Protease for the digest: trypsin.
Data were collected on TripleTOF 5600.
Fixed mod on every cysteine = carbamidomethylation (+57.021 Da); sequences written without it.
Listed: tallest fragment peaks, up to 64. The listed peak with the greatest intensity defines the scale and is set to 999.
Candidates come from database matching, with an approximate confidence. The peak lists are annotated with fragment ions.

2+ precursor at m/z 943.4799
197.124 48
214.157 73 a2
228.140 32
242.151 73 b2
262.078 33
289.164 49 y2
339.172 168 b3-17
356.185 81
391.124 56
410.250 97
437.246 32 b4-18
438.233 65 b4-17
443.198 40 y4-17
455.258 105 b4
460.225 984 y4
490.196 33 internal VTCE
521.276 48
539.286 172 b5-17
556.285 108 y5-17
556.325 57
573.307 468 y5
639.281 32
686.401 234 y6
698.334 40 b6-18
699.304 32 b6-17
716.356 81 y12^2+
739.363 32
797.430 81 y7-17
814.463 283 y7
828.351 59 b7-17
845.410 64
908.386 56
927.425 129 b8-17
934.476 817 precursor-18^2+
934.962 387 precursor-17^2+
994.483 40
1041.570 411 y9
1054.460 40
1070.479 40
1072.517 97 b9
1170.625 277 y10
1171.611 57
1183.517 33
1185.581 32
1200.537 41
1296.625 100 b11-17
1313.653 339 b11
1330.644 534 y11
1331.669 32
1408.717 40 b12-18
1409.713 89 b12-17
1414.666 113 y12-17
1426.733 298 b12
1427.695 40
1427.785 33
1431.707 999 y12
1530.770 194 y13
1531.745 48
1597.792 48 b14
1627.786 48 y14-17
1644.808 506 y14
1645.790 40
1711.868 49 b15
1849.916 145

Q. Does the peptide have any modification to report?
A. None.

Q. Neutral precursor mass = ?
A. The value is 1884.945 Da, the product of (m/z − 1.00728) and 2.

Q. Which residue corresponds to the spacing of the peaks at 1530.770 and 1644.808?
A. The residue matching the gap of 114.038 is asparagine (N), residue mass 114.043.

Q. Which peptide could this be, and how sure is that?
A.
1) QINVTCEVQQLLGNNR [0.99]

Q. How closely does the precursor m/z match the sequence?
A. Expected m/z 943.4811; deviation -1.2 ppm.

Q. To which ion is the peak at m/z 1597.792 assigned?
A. m/z 1597.792 is assigned as b14, that is, the first 14 residues (QINVTCEVQQLLGN), charge 1+.